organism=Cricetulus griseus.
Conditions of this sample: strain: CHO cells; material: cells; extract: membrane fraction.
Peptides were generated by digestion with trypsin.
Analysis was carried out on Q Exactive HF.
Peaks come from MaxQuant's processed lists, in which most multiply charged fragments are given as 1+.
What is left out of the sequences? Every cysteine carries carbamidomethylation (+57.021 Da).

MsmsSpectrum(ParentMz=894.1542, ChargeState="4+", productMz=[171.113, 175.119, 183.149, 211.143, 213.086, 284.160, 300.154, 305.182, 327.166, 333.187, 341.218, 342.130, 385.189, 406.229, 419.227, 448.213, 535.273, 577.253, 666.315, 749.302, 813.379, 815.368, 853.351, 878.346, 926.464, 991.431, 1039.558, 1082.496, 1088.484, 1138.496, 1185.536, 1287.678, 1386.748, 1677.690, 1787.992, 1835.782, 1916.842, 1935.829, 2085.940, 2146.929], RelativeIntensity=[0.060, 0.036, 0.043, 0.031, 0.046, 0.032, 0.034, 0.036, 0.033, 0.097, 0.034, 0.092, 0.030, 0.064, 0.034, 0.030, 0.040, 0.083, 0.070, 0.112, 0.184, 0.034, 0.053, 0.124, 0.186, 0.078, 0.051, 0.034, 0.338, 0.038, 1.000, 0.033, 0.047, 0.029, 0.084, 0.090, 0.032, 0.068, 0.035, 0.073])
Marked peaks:
175.119	y1
333.187	y3
448.213	y4
577.253	y5
749.302	y7
878.346	y8
991.431	y9
1088.484	y10
1185.536	y11
1677.690	y15
171.113	b2
341.218	b4
2146.929	b21
183.149	int(IP-28)
211.143	int(IP)
300.154	int(LEG)
327.166	int(PSAA)
Top hit: LGLGIDEDEVTAEEPSAAVPDEIPPLEGDEDASR plus a potassium ion in place of a proton (+37.956 Da), site not determined, probability 40%